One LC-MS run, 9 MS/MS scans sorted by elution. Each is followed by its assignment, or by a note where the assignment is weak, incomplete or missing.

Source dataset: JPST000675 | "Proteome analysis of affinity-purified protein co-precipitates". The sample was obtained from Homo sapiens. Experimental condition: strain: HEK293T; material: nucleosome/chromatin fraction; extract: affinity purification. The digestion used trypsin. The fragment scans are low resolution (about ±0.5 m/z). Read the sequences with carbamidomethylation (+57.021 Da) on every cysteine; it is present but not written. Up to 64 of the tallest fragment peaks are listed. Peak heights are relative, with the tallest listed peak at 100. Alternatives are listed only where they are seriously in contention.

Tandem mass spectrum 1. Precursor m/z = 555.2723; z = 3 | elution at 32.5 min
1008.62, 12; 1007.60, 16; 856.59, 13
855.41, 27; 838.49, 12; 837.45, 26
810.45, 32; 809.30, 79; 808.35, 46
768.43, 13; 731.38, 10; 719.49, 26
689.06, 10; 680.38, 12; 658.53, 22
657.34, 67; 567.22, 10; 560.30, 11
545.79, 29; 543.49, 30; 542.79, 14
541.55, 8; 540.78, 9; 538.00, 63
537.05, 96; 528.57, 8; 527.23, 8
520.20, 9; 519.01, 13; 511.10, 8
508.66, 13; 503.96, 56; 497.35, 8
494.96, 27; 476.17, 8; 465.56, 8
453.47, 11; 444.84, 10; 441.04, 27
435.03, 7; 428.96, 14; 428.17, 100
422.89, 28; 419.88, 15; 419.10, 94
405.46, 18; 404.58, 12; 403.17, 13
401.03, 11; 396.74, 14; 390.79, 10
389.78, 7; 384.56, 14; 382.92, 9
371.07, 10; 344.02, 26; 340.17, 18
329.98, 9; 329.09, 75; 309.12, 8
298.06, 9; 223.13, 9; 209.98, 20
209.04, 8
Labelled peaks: 209.04 (b2) | 329.09 (y6++) | 405.46 (b7++) | 428.17 (y8++) | 444.84 (b8-H2O++) | 503.96 (b9++) | 560.30 (y5) | 567.22 (b5) | 657.34 (y6) | 658.53 (y6 isotope) | 689.06 (b13++) | 809.30 (b7) | 810.45 (b7 isotope) | 855.41 (y8) | 856.59 (y8 isotope) | 1007.60 (b9) | 1008.62 (b9 isotope)
Putative IDs:
  AHNN[+0.9840]ELEPTPGNTLR, 0.50
  AHN[+0.9840]NELEPTPGNTLR, 0.45
The doubt is over which residue is modified.

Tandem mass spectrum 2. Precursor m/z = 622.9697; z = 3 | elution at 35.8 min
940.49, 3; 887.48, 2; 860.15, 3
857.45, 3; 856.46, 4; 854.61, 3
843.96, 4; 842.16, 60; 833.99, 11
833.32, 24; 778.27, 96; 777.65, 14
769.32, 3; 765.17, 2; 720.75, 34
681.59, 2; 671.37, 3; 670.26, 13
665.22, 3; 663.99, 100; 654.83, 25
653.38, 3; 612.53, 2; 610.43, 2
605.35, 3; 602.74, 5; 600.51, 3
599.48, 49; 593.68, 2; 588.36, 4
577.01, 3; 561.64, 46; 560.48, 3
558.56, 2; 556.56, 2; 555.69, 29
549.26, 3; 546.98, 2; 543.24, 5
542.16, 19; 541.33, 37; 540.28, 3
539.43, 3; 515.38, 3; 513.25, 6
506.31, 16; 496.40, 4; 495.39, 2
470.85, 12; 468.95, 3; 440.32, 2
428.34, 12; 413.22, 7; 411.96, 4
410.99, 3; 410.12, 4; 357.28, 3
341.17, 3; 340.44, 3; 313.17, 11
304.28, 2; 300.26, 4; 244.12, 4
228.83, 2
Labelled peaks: 313.17 (b3) | 428.34 (b4) | 440.32 (y3) | 470.85 (y9++) | 506.31 (y10++) | 539.43 (y4) | 541.33 (b5) | 561.64 (y16+++) | 599.48 (y12++) | 610.43 (y5) | 654.83 (y13-H2O++) | 663.99 (y13++) | 670.26 (b6) | 671.37 (b6 isotope) | 720.75 (y14++) | 778.27 (y15++) | 833.32 (y16-H2O++ or y16-NH3++) | 842.16 (y16++) | 856.46 (b8) | 940.49 (y9)
Putative IDs:
  ALQDLEN[+0.9840]AASGDAAVHQR, 0.95
PTMs: deamidation on N7
Elemental formula: C76H123N25O30
Explained intensity: 73%
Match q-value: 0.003

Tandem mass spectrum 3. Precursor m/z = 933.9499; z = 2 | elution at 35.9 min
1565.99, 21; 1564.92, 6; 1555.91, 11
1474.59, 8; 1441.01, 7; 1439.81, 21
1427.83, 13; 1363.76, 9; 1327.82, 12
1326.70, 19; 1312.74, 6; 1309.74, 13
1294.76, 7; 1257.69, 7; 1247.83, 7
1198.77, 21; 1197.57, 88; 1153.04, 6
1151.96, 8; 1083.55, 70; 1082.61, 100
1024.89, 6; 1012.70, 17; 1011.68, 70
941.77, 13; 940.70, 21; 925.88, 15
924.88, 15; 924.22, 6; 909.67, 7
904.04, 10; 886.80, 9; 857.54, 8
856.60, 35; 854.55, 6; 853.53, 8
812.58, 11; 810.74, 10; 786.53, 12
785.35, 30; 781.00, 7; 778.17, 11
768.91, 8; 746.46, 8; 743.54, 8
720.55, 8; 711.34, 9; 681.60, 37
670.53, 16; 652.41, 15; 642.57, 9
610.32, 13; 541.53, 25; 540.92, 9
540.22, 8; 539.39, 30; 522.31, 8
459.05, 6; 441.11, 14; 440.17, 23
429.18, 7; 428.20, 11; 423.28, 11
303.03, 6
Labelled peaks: 423.28 (y3-NH3) | 428.20 (b4) | 440.17 (y3) | 522.31 (y4-NH3) | 539.39 (y4) | 540.22 (y4 isotope) | 541.53 (b5) | 610.32 (y5) | 642.57 (a6) | 652.41 (b6-H2O) | 670.53 (b6) | 681.60 (y6) | 720.55 (y14++) | 778.17 (y15++) | 785.35 (b7) | 786.53 (b7 isotope) | 853.53 (y8) | 856.60 (b8) | 857.54 (b8 isotope) | 909.67 (b9-H2O) | 924.88 (precursor-H2O++) | 940.70 (y9) | 941.77 (y9 isotope) | 1011.68 (y10) | 1012.70 (y10 isotope) | 1082.61 (y11) | 1083.55 (y11 isotope) | 1197.57 (y12) | 1257.69 (b13) | 1309.74 (y13-NH3) | 1326.70 (y13) | 1327.82 (y13 isotope) | 1427.83 (b15) | 1439.81 (y14) | 1564.92 (b16)
Putative IDs:
  ALQDLEN[+0.9840]AASGDAAVHQR, 0.99
PTMs: deamidation on N7
Elemental formula: C76H123N25O30
Explained intensity: 75%
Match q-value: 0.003

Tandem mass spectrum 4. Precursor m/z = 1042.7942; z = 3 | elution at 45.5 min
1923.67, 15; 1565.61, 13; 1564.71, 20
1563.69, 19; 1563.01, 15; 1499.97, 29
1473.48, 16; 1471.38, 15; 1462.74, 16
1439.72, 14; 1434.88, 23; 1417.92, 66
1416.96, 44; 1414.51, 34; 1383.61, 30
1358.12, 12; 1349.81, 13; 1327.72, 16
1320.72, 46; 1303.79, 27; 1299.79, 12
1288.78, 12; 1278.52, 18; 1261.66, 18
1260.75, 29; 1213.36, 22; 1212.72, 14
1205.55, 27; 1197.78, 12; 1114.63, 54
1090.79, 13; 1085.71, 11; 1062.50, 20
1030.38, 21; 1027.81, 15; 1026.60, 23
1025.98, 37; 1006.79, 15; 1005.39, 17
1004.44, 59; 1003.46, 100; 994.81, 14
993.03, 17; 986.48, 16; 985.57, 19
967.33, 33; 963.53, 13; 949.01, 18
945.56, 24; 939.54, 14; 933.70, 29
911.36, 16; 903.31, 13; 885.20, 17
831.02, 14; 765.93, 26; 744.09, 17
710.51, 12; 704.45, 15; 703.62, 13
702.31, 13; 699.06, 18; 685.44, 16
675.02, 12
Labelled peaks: 685.44 (b6-NH3) | 933.70 (b17++) | 945.56 (b9) | 985.57 (y9-H2O) | 1003.46 (y9) | 1004.44 (y9 isotope) | 1026.60 (y18++) | 1114.63 (y10-NH3) | 1205.55 (b11) | 1212.72 (y22++) | 1260.75 (y11) | 1261.66 (y11 isotope) | 1320.72 (b12) | 1416.96 (y13) | 1434.88 (b13) | 1439.72 (b26++) | 1563.01 (b14) | 1563.69 (y14) | 1564.71 (y14 isotope)
Putative IDs:
  GKNICEGGEEMDNKFGVEQPEGDEDLTK picked at isotope +1, 0.80
  GKN[+0.9840]ICEGGEEMDNKFGVEQPEGDEDLTK, 0.05
Deamidation and a 13C precursor both add about 1 Da.

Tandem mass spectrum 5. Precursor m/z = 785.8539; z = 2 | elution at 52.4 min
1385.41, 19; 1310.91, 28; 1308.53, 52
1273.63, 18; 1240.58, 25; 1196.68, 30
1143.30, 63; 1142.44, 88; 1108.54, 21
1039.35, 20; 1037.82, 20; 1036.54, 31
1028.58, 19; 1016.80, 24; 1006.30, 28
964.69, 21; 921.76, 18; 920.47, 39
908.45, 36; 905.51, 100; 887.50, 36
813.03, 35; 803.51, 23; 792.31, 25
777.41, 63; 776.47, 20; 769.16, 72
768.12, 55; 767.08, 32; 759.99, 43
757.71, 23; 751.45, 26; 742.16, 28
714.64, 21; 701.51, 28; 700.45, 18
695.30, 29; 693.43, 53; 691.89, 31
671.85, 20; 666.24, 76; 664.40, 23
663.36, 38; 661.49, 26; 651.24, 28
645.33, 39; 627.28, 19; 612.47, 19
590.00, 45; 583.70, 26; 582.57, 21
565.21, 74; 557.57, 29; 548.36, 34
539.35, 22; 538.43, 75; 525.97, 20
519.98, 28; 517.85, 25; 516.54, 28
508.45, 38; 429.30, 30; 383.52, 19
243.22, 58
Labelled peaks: 243.22 (b2) | 429.30 (b4) | 565.21 (y5) | 645.33 (b6-H2O) | 663.36 (b6) | 666.24 (y6) | 887.50 (b8-H2O) | 905.51 (b8) | 908.45 (y8) | 1142.44 (y10) | 1143.30 (y10 isotope)
Putative IDs:
  LESVSFNQTGPYND, 0.99
PTMs: none
Elemental formula: C68H99N17O26
Explained intensity: 29%
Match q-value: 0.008
Specificity: one end was not made by the enzyme

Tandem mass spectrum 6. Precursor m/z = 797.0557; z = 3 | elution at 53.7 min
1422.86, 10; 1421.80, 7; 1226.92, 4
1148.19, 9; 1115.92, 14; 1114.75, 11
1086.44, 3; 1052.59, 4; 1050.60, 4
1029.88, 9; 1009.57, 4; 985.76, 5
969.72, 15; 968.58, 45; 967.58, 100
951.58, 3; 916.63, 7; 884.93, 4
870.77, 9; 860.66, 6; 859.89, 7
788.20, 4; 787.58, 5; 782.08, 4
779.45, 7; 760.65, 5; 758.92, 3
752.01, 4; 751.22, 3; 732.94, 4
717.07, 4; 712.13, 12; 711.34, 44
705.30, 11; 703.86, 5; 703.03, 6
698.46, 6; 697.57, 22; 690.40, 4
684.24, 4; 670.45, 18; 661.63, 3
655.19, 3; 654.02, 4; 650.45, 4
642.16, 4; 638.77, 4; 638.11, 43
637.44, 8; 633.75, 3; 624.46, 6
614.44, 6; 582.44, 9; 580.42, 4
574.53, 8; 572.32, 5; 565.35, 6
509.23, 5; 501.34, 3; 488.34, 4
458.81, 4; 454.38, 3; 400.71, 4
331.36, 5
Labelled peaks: 331.36 (y3) | 638.11 (b10++) | 650.45 (b5) | 670.45 (y6) | 711.34 (b11++) | 787.58 (b6) | 870.77 (y8) | 916.63 (b7) | 967.58 (y9) | 968.58 (y9 isotope) | 1029.88 (b17++) | 1086.44 (b18++) | 1114.75 (y10) | 1421.80 (b11)
Putative IDs:
  DSYQRHETEQFPAEPLELAK picked at isotope +1, 0.98
PTMs: none
Elemental formula: C105H158N28O36
Explained intensity: 51%
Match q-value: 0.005

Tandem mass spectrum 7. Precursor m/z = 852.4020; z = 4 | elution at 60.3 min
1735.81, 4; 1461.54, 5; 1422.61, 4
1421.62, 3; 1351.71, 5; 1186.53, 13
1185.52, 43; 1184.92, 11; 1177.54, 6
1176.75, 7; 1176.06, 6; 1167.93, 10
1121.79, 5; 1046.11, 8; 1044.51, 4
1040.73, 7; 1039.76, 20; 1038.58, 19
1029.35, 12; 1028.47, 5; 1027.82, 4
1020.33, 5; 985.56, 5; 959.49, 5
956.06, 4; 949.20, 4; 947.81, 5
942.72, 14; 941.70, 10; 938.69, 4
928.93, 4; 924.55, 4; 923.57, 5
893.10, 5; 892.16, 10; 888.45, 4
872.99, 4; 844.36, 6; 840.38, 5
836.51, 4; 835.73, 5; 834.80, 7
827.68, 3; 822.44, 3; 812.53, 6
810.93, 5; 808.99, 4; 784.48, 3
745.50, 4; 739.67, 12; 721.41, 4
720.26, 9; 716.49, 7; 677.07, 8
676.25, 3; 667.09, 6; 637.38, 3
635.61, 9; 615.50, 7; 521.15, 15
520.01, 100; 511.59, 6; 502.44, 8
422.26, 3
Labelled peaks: 502.44 (y4) | 520.01 (y9++) | 615.50 (y5) | 635.61 (b5) | 716.49 (y6) | 720.26 (y13++) | 745.50 (b6-H2O) | 827.68 (y7-NH3) | 892.16 (y17++) | 923.57 (y8-H2O) | 941.70 (y8) | 1028.47 (b18++) | 1038.58 (y9) | 1167.93 (y10) | 1184.92 (b21++) | 1351.71 (y12)
Putative IDs:
  TYEQIKVDENEN[+0.9840]CSSLGSPSEPPQTLDLVR, 0.40
  TYEQIKVDEN[+0.9840]ENCSSLGSPSEPPQTLDLVR, 0.25
The doubt is over which residue is modified.

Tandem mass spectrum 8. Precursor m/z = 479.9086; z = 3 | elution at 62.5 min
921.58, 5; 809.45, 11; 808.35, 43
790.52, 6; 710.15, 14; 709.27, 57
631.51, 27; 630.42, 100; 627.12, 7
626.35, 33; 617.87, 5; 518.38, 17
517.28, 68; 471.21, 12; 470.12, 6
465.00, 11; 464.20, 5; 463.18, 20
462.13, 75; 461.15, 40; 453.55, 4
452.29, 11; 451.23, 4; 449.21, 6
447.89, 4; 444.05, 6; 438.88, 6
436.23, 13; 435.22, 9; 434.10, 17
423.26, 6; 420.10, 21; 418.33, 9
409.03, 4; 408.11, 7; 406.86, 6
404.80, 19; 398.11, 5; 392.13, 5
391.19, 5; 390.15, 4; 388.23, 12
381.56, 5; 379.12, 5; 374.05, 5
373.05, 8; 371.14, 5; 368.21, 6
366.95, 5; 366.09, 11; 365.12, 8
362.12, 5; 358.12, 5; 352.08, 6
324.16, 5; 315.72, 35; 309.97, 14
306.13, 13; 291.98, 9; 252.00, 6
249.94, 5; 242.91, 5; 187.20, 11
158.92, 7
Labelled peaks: 187.20 (b2) | 315.72 (y5++) | 388.23 (y3) | 404.80 (b7++) | 451.23 (a4) | 452.29 (b8-H2O++) | 461.15 (b8++) | 471.21 (y8-H2O++) | 517.28 (y4) | 518.38 (y4 isotope) | 626.35 (y10++) | 630.42 (y5) | 631.51 (y5 isotope) | 709.27 (b6) | 710.15 (b6 isotope) | 808.35 (b7) | 809.45 (b7 isotope)
Putative IDs:
  SVYEN[+0.9840]DVLEQLK, 0.75

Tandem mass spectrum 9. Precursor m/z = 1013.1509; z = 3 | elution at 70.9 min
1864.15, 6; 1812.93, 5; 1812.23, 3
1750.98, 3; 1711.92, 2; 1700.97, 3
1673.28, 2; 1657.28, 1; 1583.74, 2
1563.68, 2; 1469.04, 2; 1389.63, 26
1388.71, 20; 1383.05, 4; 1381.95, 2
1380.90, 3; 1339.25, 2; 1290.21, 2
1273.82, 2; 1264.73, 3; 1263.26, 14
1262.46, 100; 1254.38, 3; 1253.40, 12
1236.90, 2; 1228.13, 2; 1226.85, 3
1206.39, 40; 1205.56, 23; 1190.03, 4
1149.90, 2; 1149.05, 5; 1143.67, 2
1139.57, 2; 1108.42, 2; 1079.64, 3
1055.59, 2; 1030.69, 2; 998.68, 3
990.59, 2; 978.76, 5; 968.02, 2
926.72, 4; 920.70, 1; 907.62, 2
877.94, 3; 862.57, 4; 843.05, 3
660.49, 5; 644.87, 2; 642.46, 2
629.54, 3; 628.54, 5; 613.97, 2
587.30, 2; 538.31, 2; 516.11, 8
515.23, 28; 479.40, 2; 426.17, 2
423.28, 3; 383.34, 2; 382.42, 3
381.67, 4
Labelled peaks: 515.23 (y5) | 516.11 (y5 isotope) | 613.97 (y11++) | 628.54 (y6) | 642.46 (b7-H2O) | 660.49 (b7) | 862.57 (b9-H2O) | 998.68 (y18-H2O++) | 1079.64 (y20++) | 1139.57 (b12) | 1149.05 (b22++) | 1190.03 (y22++) | 1205.56 (b23++) | 1226.85 (y11) | 1253.40 (b24-H2O++) | 1262.46 (b24++) | 1383.05 (y26++) | 1388.71 (b27++) | 1583.74 (b16)
Putative IDs:
  SSVGETVYGGSDELSDDITQQQLLPGVKD, 0.90
PTMs: none
Elemental formula: C128H205N33O52
Explained intensity: 56%
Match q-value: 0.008
Specificity: one end was not made by the enzyme